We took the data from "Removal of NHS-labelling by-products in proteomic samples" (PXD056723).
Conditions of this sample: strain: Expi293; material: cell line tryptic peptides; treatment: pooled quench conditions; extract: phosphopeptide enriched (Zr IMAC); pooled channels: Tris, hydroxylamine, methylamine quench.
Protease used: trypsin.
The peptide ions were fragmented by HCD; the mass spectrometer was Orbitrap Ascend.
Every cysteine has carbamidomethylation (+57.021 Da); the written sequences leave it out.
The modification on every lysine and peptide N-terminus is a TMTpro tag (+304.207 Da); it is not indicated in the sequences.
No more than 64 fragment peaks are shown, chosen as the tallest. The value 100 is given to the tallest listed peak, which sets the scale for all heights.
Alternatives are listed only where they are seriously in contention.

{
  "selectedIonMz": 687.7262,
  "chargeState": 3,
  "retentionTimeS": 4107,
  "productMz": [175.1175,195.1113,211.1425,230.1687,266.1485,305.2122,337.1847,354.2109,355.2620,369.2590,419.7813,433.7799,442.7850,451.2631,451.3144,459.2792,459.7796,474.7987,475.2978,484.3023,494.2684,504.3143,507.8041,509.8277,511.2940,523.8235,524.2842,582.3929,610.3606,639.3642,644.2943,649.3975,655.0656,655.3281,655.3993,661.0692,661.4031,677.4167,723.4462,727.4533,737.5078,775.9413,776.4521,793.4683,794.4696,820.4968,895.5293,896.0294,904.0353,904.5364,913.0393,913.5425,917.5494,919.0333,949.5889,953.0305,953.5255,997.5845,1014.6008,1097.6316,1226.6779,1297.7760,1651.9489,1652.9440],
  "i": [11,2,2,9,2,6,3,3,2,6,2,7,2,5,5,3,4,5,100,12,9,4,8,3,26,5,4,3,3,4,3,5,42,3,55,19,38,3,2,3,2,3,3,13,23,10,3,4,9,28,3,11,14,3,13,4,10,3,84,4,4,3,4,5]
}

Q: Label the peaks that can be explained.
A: y1 at 175.1175; y5 at 511.2940; y6 at 610.3606; y7 at 723.4462; y8 at 820.4968; y9 at 917.5494; y9(2+) at 459.2792; y10 at 1014.6008; y10(2+) at 507.8041; b1 at 737.5078; b1(2+) at 369.2590; b2(2+) at 433.7799; b3(2+) at 524.2842; b8(2+) at 775.9413; y5-NH3 at 494.2684; y11-H3PO4 at 1097.6316; y12-H3PO4 at 1226.6779; b3-H3PO4 at 949.5889; b3-H3PO4(2+) at 475.2978; b4-H3PO4(2+) at 523.8235; b7-H3PO4(2+) at 677.4167; precursor-H3PO4(3+) at 655.0656; PP internal at 195.1113; PL internal at 211.1425; PPA internal at 266.1485; PPAA internal at 337.1847; PPPLV internal at 504.3143; whole tag at 305.2122; y9(2+) iso1 at 459.7796; precursor-H3PO4(3+) iso1 at 655.3993

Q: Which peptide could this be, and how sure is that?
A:
1. KET[Phospho]PPPLVPPAAR (confidence 99%)

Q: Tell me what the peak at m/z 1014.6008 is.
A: That peak, m/z 1014.6008, is y10: the last 10 residues (PPPLVPPAAR), charge 1+.

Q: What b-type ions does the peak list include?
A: b1, b2, b3 and b8.

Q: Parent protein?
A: Methylosome protein WDR77 (WDR77, Q9BQA1, Homo sapiens), residues 3 to 15; the same sequence is also encoded elsewhere (other genes: 1).

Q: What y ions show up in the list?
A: y1, y5, y6, y7, y8, y9 and y10.